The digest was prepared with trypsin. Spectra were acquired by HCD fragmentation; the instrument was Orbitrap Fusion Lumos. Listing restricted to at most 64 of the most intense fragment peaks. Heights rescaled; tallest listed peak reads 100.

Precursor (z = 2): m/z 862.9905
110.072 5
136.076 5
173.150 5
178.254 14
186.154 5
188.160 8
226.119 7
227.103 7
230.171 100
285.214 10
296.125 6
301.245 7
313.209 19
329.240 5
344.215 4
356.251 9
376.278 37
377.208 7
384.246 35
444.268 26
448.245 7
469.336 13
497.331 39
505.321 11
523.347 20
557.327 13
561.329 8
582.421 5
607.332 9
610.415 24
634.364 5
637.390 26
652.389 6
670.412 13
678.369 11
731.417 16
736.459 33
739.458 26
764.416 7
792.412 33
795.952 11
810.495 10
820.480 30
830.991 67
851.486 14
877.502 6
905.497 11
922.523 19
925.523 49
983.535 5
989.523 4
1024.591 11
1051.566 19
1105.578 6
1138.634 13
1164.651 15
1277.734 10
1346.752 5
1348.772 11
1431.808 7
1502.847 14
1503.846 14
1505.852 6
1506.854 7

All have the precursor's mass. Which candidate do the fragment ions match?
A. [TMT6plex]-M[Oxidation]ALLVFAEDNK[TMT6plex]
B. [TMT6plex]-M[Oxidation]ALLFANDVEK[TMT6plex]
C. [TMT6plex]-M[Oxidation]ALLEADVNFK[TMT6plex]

C

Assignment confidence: confident, 99%
Identified fragments: 230.17 = whole tag | 830.99 = precursor-CH4SO 2+ | 925.52 = b7-CH4SO | 497.33 = b3-CH4SO | 376.28 = y1 | 384.25 = b2-CH4SO | 736.46 = y4 | 739.46 = b5-CH4SO | 637.39 = y3 | 610.42 = b4-CH4SO | 523.35 = y2 | 922.52 = y6 | 1051.57 = y7 | 1164.65 = y8 | 851.49 = y5 | 1138.63 = b9-CH4SO | 905.50 = y6-NH3 | 1348.77 = y10 | 1024.59 = b8-CH4SO | 1277.73 = y9 | 810.50 = b6-CH4SO | 561.33 = b3 | 377.21 = b1 | 448.25 = b2 | 989.52 = b7